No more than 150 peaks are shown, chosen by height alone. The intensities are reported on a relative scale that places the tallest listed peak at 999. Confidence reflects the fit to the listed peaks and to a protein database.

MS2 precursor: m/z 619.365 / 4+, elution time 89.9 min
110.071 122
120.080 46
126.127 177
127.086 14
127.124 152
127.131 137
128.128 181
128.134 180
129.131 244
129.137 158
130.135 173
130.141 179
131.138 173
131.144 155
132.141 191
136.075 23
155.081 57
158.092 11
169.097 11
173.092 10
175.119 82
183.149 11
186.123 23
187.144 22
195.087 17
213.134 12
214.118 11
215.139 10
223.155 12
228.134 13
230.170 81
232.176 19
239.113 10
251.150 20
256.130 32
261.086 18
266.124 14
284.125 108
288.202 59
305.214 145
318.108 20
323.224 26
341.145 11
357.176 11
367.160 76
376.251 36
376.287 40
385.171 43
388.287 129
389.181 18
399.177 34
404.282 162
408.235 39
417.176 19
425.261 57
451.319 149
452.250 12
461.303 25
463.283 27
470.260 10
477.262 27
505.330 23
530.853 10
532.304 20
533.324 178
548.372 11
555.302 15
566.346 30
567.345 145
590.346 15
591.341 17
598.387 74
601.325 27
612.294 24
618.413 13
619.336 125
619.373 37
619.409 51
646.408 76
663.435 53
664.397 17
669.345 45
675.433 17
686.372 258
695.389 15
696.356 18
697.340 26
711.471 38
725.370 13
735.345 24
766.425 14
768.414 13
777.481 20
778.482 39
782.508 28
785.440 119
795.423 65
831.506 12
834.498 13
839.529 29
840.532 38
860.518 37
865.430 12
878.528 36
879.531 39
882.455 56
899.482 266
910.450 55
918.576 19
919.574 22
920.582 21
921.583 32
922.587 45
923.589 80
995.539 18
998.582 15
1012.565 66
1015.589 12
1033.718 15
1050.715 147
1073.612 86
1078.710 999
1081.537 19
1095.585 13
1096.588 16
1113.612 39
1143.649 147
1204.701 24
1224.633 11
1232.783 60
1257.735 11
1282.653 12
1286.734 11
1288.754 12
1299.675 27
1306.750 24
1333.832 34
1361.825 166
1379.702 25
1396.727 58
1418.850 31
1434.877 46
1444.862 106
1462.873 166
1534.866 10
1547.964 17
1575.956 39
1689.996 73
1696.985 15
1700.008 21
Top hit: [TMTpro]-VELK[TMTpro]PGETLNVNFHLR 99%
PTMs: a TMTpro tag on the N-terminus and a TMTpro tag on K4
Intensity explained: 70%
Cleavages seen: 14 of 15
Protein: Complement C3 (C3, Q2UVX4)
Location: 461-476
Measured neutral mass: 2473.431 Da
Assigned peaks: 110.071 immonium H, 120.080 immonium F, 126.127 reporter, 127.086 int. PG-CO, 127.124 reporter, 127.131 reporter, 128.128 reporter, 128.134 reporter, 129.131 reporter, 129.137 reporter, 130.135 reporter, 130.141 reporter, 131.138 reporter, 131.144 reporter, 132.141 reporter, 155.081 int. PG, 158.092 y1-NH3, 175.119 y1, 186.123 int. NV-CO, 187.144 int. TL-CO, 213.134 y3²⁺, 214.118 int. NV, 215.139 int. TL, 223.155 int. HL-CO, 228.134 int. LN, 251.150 int. HL, 284.125 int. PGE, 288.202 y2, 305.214 intact tag, 376.287 a1, 385.171 int. PGET, 399.177 int. NFH, 404.282 b1, 408.235 y3-NH3, 425.261 y3, 505.330 a2, 530.853 b4-H2O²⁺, 533.324 b2, 555.302 y4-NH3, 612.294 int. PGETLN, 646.408 b3, 669.345 y5-NH3, 675.433 int. ELK[TMTpro], 686.372 y5, 768.414 y6-NH3, 785.440 y6, 882.455 y7-NH3, 899.482 y7, 995.539 y8-NH3, 1012.565 y8, 1050.715 a4, 1078.710 b4, 1096.588 y9-NH3, 1113.612 y9, 1232.783 b6, 1282.653 y11-NH3, 1299.675 y11, 1333.832 a7, 1361.825 b7, 1379.702 y12-NH3, 1396.727 y12, 1434.877 a8, 1444.862 b8-H2O, 1462.873 b8, 1547.964 a9, 1575.956 b9, 1689.996 b10
Another precursor seems to contribute: [TMTpro]-VYPLTHGALFK[TMTpro], charge 3, m/z 618.71; its peaks: 451.319 y1, 567.345 b2, 598.387 y2, 664.397 b3, 711.471 y3, 777.481 b4, 782.508 y4, 839.529 y5, 878.528 b5, 1015.589 b6, 1143.649 b8

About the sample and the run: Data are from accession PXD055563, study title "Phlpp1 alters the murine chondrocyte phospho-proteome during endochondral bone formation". The biological material was derived from Mus musculus. Sample details: material: chondrocytes; extract: total protein (unenriched); fraction: 12. The peptides result from digestion with trypsin. Recorded on Orbitrap Fusion Lumos.